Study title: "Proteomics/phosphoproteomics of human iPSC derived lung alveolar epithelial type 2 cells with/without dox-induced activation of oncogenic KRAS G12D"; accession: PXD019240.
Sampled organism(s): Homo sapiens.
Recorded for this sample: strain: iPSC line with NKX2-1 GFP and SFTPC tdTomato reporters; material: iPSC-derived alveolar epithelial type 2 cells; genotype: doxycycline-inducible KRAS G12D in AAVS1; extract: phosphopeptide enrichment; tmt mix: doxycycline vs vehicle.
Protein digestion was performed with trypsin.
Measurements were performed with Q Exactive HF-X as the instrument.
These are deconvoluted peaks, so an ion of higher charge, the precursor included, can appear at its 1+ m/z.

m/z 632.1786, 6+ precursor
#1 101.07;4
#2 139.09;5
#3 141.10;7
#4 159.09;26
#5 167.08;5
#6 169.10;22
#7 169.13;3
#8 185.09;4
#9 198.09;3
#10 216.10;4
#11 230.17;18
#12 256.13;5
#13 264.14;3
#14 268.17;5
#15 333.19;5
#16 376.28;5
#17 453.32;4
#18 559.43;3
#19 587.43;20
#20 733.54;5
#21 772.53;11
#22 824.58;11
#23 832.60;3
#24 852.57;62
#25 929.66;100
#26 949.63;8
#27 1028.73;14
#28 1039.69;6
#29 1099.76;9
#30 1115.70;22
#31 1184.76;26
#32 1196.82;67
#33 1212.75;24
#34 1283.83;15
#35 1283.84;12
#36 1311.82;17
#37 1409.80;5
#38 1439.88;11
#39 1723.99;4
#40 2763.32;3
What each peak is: [(101.07, "immonium Q"), (141.10, "int(PA-CO)"), (159.09, "immonium W"), (167.08, "int(PS-H2O)"), (169.10, "int(PA)"), (185.09, "int(PS)"), (198.09, "int(QS-H2O)"), (216.10, "int(QS)"), (230.17, "whole tag"), (256.13, "int(SPA)"), (268.17, "int(PAV)"), (376.28, "y1"), (559.43, "a1"), (587.43, "b1"), (733.54, "y2"), (824.58, "a4"), (832.60, "y3"), (852.57, "b4"), (929.66, "y4"), (949.63, "b5"), (1028.73, "y5"), (1099.76, "y6"), (1115.70, "b7-H3PO4"), (1196.82, "y7"), (1212.75, "b8-H3PO4"), (1283.84, "y8"), (1311.82, "b9-H3PO4"), (1409.80, "b9"), (1439.88, "b10-H3PO4")]
Candidate sequences: {"(tmt)-K(tmt)PPAPPS(ph)PVQSQS(ph)PSTNWSPAVPVK(tmt)K(tmt)": "50%", "(tmt)-K(tmt)PPAPPS(ph)PVQS(ph)QSPSTNWSPAVPVK(tmt)K(tmt)": "20%", "(tmt)-K(tmt)PPAPPS(ph)PVQSQSPS(ph)TNWSPAVPVK(tmt)K(tmt)": "15%", "(tmt)-K(tmt)PPAPPS(ph)PVQSQSPST(ph)NWSPAVPVK(tmt)K(tmt)": "10%"}
Same sequence; the site is what is uncertain.
Protein's organism: Homo sapiens
Precursor neutral mass: 3787.028 Da